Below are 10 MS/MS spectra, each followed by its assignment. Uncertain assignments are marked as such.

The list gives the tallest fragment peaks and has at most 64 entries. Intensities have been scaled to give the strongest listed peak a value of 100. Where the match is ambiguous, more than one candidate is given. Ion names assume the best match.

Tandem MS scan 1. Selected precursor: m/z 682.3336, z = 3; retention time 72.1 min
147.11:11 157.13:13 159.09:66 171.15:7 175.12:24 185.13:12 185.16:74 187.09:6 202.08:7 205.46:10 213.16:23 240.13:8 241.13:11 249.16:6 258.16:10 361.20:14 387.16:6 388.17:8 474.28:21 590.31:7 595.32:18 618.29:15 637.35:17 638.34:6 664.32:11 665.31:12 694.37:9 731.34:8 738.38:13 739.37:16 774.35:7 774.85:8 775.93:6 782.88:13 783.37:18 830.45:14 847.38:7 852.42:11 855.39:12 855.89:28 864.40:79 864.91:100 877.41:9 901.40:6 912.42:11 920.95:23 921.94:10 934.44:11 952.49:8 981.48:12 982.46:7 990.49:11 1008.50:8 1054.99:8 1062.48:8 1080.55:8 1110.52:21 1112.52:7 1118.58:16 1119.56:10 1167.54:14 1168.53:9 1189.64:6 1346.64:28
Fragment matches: 185.16 (a2), 159.09 (imm(W)), 175.12 (y1), 213.16 (b2), 474.28 (y3), 1110.52 (y8), 637.35 (y4), 361.20 (y2), 1167.54 (y9), 981.48 (y7)
Assignment: VLYSNM[Carbamidomethyl]LGEENTYLWR (prob. 45%); [Carbamidomethyl]-VLYSNMLGEENTYLWR (prob. 20%)
The site of the modification is ambiguous.

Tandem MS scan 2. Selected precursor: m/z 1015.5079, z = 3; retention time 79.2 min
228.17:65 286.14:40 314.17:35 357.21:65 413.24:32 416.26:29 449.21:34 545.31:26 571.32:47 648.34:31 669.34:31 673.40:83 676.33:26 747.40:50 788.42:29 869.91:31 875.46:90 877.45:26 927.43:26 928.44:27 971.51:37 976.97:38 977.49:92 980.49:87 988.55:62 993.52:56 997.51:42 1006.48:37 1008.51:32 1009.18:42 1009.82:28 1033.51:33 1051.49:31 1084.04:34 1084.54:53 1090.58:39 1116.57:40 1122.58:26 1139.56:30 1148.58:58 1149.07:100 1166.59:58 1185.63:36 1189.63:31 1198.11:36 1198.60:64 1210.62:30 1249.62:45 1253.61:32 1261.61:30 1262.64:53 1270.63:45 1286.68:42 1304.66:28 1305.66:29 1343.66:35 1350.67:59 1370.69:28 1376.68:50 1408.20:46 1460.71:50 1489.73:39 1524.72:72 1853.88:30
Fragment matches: 977.49 (b8), 875.46 (y7), 673.40 (y5), 228.17 (b2), 357.21 (b3), 988.55 (y8), 747.40 (b6), 1286.68 (b11-18), 1090.58 (b9), 971.51 (y8-17), 648.34 (b5), 1189.63 (b10), 788.42 (y6), 1305.66 (b11 M+1), 416.26 (y3), 1009.82 (prec-17^3), 1304.66 (b11), 928.44 (y15^2), 545.31 (y4)
Assignment: VKEYQVETIVDTLC[Carbamidomethyl]TNM[Dioxidation]LSDKEQLR (prob. 85%)
PTMs: carbamidomethylation on C14 and dioxidation on M17
Backbone bonds with an ion: 14 of 24

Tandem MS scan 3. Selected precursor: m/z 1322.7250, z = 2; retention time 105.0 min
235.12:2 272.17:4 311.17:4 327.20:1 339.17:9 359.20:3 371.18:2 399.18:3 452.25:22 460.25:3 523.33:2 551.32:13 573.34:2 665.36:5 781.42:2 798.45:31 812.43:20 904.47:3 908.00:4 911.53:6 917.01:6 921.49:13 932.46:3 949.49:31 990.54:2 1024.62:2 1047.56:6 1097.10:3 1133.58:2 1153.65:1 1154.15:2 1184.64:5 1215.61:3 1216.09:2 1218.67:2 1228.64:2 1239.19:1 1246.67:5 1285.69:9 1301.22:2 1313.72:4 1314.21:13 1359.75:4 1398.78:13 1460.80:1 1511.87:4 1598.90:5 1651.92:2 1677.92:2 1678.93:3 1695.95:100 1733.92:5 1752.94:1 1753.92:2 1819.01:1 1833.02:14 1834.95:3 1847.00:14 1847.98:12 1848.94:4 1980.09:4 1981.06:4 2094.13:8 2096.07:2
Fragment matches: 1695.95 (y15), 949.49 (b9), 798.45 (y7), 452.25 (b5), 812.43 (b8), 1833.02 (y16), 1847.00 (b17), 551.32 (b6), 921.49 (a9), 1314.21 (prec-17^2), 1398.78 (y12), 339.17 (b4), 1285.69 (y11), 2094.13 (y18), 911.53 (y8), 1047.56 (y18^2), 917.01 (y16^2), 1598.90 (y14), 1246.67 (b12), 665.36 (b7), 1733.92 (b16), 1184.64 (y10), 1313.72 (prec-18^2), 908.00 (y16-18^2), 1980.09 (y17), 272.17 (y2), 311.17 (a4), 1359.75 (b13), 1511.87 (y13), 932.46 (b9-17), 1097.10 (y19^2), 399.18 (NFH internal), 1678.93 (y15-17), 460.25 (y4), 359.20 (y3), 1024.62 (y9), 1154.15 (y20^2 M+1), 1218.67 (a12), 1133.58 (b11), 573.34 (y5), 781.42 (y7-17), 235.12 (HP internal), 990.54 (y17^2), 523.33 (a6), 1228.64 (b12-18), 1460.80 (b14), 327.20 (LVN internal), 1153.65 (y20^2), 1819.01 (a17)
Assignment: Q[Ammonia-loss]GGLLVNFHPSILTC[Carbamidomethyl]LLPQLTSPR (prob. 60%); GQ[Ammonia-loss]GLLVNFHPSILTC[Carbamidomethyl]LLPQLTSPR (prob. 10%)
The order of two neighbouring residues is in doubt.

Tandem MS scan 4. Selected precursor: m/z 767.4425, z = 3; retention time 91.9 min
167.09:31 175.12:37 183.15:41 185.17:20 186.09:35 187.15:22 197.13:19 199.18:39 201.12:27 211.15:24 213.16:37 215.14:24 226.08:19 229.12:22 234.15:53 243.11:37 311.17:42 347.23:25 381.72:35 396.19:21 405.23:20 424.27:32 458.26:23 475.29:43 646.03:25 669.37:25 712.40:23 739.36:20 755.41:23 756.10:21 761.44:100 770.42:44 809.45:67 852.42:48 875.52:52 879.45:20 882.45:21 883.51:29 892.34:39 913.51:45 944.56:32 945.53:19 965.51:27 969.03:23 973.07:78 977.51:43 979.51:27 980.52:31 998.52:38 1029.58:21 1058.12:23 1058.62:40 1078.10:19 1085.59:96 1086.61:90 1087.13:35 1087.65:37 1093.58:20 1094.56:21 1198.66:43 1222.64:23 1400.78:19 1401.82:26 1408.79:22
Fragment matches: 761.44 (y13^2), 1086.61 (y20^2), 973.07 (y17^2), 234.15 (y2), 875.52 (b9-17), 913.51 (b17^2), 770.42 (y6), 475.29 (y4), 1198.66 (y10), 183.15 (PI-28 internal), 1058.62 (y19^2 M+1), 998.52 (y8), 243.11 (b3), 186.09 (b2), 381.72 (b8-17^2), 944.56 (y16^2), 424.27 (GPIR internal), 980.52 (y8-18), 883.51 (y7), 201.12 (LS internal), 347.23 (y3), 669.37 (y5), 215.14 (LT internal), 211.15 (PI internal), 1058.12 (y19^2), 969.03 (b18-17^2), 458.26 (y4-17), 187.15 (LT-28 internal), 229.12 (DL internal), 1408.79 (y12), 396.19 (b5-17), 226.08 (b3-17), 1400.78 (b14-17), 197.13 (LT-18 internal), 1078.10 (y20-17^2)
Assignment: QGGLGPIRIPLLSDLTH[Carbamidomethyl]QISK (prob. 90%)
PTMs: carbamidomethylation on H17
Backbone bonds with an ion: 15 of 20

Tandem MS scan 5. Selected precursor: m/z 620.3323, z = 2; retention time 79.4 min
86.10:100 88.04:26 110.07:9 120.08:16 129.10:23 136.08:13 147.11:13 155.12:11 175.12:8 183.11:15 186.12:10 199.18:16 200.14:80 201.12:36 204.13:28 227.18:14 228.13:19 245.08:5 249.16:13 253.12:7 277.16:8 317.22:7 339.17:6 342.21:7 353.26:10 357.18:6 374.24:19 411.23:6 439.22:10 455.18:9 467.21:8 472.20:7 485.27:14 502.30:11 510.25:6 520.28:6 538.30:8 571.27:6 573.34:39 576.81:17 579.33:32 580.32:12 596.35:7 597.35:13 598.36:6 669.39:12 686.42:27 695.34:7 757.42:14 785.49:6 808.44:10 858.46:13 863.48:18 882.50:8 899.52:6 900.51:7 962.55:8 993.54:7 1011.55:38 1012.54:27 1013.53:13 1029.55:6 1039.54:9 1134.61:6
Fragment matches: 86.10 (imm(L/I)), 573.34 (y6), 1011.55 (y10-18), 204.13 (y2), 686.42 (y7), 1012.54 (y10-17), 88.04 (imm(D)), 129.10 (y1-18), 374.24 (y4), 228.13 (GIG internal), 183.11 (a2), 485.27 (y5-17), 147.11 (y1), 669.39 (y7-17), 502.30 (y5), 186.12 (y2-18), 455.18 (b4), 882.50 (y9-18), 900.51 (y9), 317.22 (y3), 785.49 (y8), 1029.55 (y10)
Assignment: N[Ammonia-loss]IEDVIAQGIGK (prob. 40%)

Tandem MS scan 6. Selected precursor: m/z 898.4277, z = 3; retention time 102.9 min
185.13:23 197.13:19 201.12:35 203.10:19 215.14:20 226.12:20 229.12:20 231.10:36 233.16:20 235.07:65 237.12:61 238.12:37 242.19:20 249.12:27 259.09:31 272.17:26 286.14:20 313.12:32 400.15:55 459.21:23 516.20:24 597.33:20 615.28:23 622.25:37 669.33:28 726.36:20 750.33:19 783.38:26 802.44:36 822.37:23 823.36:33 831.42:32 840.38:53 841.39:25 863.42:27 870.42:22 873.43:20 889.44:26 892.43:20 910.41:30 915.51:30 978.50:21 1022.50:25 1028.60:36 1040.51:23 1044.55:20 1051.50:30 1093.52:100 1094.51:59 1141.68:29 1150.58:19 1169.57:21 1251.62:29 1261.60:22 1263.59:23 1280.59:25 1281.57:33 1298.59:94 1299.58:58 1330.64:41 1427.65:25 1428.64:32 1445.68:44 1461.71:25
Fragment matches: 1093.52 (b9), 400.15 (y3), 1330.64 (b12-18), 622.25 (PDFFD internal), 231.10 (b2), 831.42 (b7), 313.12 (y2), 910.41 (b16-17^2), 669.33 (y6), 249.12 (y2-64), 1461.71 (b13), 615.28 (PASIMD internal), 1263.59 (b23^2), 1261.60 (b11), 978.50 (b8), 203.10 (a2)
Assignment: TELKPDFFDPASIMDESVLGVSM[Oxidation]F as its M+2 isotope (prob. 90%)
PTMs: oxidation on M23
Backbone bonds with an ion: 10 of 23

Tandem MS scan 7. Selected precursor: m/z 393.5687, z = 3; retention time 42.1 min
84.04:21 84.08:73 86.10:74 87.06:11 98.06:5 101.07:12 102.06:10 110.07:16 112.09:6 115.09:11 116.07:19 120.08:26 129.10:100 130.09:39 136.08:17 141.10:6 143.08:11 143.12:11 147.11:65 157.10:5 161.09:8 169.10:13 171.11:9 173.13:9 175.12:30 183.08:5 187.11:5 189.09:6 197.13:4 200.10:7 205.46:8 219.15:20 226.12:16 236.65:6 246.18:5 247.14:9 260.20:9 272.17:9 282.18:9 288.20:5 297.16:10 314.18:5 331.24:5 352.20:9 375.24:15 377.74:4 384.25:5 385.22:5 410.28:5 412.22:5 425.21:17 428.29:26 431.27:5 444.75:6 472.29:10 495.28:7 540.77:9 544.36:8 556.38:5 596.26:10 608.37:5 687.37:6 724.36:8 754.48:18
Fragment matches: 129.10 (y1-18), 86.10 (imm(L/I)), 84.08 (imm(K-17)), 147.11 (y1), 130.09 (y1-17), 428.29 (y4), 84.04 (imm(Q-17)), 754.48 (y7), 425.21 (b4), 226.12 (b2), 101.07 (imm(Q)), 297.16 (b3), 260.20 (y2), 282.18 (PAL internal), 556.38 (y5), 608.37 (PTKPAL internal), 410.28 (y4-18), 331.24 (y3), 377.74 (y7^2)
Assignment: PQAQPTKPALK (prob. 99%)
PTMs: none
Backbone bonds with an ion: 8 of 10

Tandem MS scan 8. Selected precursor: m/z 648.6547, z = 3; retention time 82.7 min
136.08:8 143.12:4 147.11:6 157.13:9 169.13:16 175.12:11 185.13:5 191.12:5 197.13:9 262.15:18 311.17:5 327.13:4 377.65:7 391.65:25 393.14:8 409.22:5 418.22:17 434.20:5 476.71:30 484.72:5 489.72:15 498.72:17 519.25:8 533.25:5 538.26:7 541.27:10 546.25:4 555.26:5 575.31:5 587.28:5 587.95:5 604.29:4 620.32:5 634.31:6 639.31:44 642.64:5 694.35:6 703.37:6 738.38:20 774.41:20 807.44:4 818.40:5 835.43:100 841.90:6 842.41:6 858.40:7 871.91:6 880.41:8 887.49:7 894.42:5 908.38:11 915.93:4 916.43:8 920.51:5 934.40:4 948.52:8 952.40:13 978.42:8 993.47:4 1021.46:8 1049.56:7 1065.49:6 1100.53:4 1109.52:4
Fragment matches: 835.43 (y7), 639.31 (y5), 738.38 (y6), 262.15 (y2), 418.22 (y7^2), 169.13 (PV-28 internal), 175.12 (y1), 197.13 (PV internal), 157.13 (a2), 948.52 (y8), 916.43 (y16^2 M+1), 978.42 (b9-18), 880.41 (y15^2), 1049.56 (y9), 538.26 (y4), 871.91 (y15-17^2), 185.13 (b2), 587.28 (y15^3), 409.22 (y7-18^2), 818.40 (y7-17), 642.64 (prec-18^3), 915.93 (y16^2), 1109.52 (b10)
Assignment: LATQSNEITIPVTFESR with a potassium ion in place of a proton (+37.956 Da); the site is not settled (prob. 90%)

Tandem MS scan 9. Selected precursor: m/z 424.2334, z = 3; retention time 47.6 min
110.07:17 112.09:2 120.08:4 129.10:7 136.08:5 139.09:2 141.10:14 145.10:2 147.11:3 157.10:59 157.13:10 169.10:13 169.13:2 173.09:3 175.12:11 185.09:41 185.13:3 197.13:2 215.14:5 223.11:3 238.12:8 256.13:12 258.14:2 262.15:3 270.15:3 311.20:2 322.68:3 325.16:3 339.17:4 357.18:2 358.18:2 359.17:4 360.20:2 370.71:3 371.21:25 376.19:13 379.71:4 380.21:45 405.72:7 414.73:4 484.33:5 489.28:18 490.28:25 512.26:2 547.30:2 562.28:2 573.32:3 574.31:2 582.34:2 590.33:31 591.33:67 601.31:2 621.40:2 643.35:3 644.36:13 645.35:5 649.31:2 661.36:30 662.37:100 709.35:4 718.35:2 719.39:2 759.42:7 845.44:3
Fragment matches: 157.10 (b2), 371.21 (y7^2), 644.36 (y6), 175.12 (y1), 129.10 (a2), 120.08 (imm(F)), 322.68 (y6^2), 512.26 (b5-17), 112.09 (imm(R-17)), 547.30 (y5), 139.09 (b2-18)
Assignment: VGQMLPPAPGFR as its M+1 isotope (prob. 45%)

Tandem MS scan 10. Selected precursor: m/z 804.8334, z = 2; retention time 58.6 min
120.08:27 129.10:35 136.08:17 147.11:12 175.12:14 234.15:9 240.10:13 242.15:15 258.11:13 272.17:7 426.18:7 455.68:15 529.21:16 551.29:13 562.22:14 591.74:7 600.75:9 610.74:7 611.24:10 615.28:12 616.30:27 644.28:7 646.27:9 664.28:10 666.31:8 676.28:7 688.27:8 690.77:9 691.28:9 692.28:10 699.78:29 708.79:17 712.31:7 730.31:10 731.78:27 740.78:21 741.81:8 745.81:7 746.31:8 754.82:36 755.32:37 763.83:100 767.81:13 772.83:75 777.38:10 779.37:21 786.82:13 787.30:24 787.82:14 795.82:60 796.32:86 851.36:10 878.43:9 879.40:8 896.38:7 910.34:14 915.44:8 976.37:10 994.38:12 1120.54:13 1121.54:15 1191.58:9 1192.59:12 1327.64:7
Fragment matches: 796.32 (prec-17^2), 772.83 (prec-64^2), 795.82 (prec-18^2), 129.10 (y1-18), 136.08 (imm(Y)), 240.10 (b2-18), 258.11 (b2), 615.28 (y5), 994.38 (b8), 147.11 (y1), 976.37 (b8-18), 611.24 (y10-18^2 M+1), 730.31 (y6), 234.15 (y2), 666.31 (y6-64), 676.28 (y11^2), 644.28 (y11-64^2), 610.74 (y10-18^2)
Assignment: EQLDNQLDAYM[Oxidation]SK and a calcium ion in place of two protons (+37.947 Da), position not fixed by the fragments (prob. 40%)

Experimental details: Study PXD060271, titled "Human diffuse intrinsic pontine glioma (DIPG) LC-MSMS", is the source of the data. Sample species: Homo sapiens. The study examines how H3.3K27M oncohistones drive CREB5/ID1 expression to sustain stem-like states in diffuse intrinsic pontine glioma (DIPG) cells, and how CREB5 works with the chromatin remodeler BRG1. This dataset is an anti-Flag immunoprecipitation mass spectrometry experiment in DIPG cells, comparing a Flag-tagged bait with an empty vector control. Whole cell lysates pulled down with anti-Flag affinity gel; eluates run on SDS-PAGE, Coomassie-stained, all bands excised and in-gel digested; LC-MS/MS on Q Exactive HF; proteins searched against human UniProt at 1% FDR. Peptides were generated by digestion with trypsin. Acquisition: HCD on Q Exactive HF.